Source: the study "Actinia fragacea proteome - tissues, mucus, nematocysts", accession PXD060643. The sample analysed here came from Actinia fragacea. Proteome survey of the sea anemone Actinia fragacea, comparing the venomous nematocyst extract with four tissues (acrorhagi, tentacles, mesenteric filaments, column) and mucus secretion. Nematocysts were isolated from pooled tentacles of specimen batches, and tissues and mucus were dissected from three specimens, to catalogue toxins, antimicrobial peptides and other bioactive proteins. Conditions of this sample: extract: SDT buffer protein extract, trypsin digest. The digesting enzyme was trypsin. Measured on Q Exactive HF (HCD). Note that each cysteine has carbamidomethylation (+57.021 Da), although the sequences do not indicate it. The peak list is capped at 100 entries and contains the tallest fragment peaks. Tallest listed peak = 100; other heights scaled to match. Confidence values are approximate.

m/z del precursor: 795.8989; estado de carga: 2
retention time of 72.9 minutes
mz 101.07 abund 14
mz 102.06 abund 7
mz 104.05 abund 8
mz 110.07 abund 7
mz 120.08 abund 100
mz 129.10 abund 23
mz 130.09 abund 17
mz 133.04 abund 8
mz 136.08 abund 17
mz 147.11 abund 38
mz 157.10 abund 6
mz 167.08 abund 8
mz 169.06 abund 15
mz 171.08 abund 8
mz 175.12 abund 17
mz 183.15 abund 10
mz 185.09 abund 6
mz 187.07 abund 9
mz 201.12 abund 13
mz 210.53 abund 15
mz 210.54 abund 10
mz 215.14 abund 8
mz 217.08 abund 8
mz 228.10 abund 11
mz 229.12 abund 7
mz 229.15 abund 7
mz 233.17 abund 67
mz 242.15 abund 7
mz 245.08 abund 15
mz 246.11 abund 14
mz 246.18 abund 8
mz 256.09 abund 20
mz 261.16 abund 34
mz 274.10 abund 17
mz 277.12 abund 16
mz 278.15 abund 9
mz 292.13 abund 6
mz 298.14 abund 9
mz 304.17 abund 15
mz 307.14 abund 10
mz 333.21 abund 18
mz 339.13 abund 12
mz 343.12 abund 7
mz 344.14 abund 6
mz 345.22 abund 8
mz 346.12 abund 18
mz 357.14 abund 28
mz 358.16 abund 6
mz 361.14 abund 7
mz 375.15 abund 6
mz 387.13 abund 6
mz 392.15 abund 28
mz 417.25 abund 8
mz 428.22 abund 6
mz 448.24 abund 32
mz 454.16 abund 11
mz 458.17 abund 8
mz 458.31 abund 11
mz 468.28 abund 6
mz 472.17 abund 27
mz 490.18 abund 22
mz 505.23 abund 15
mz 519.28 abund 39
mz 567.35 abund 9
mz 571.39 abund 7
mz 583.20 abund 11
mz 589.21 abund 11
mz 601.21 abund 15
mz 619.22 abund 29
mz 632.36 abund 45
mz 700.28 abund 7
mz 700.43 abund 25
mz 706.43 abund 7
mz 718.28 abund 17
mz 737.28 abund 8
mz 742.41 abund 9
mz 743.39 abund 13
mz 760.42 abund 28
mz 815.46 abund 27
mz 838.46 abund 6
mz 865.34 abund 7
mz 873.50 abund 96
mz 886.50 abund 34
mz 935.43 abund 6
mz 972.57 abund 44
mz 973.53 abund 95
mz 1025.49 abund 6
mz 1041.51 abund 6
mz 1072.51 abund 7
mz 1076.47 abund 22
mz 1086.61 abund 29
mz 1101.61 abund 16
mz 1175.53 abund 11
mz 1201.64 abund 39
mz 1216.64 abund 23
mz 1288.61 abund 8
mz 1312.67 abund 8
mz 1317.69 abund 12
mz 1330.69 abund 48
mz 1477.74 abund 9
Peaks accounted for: y(1) at 147.11, y(2) at 246.18, y(3) at 333.21, y(4) at 448.24, y(5) at 519.28, y(6) at 632.36, y(7) at 760.42, y(11) at 1216.64, y(12) at 1317.69, b(2) at 187.07, b(3) at 274.10, b(4) at 375.15, b(10) at 1072.51, y(1)-H2O at 129.10, y(1)-NH3 at 130.09, y(2)-NH3 at 229.15, y(7)-H2O at 742.41, y(7)-NH3 at 743.39, b(2)-H2O at 169.06, b(3)-H2O at 256.09, b(4)-H2O at 357.14, a(1) at 102.06, a(3) at 246.11, int(EEV) at 358.16, int(QLAD) at 428.22, imm. Q at 101.07
Sequence: (+42.01)-SGSTEEVVQLADSVK
Confidence: firm, 99%
Formula: C66H111N17O28 | Precursor mass error: +3.0 ppm | Cleavages seen: 10 of 14 | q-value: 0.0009 | Precursor neutral mass: 1589.783 Da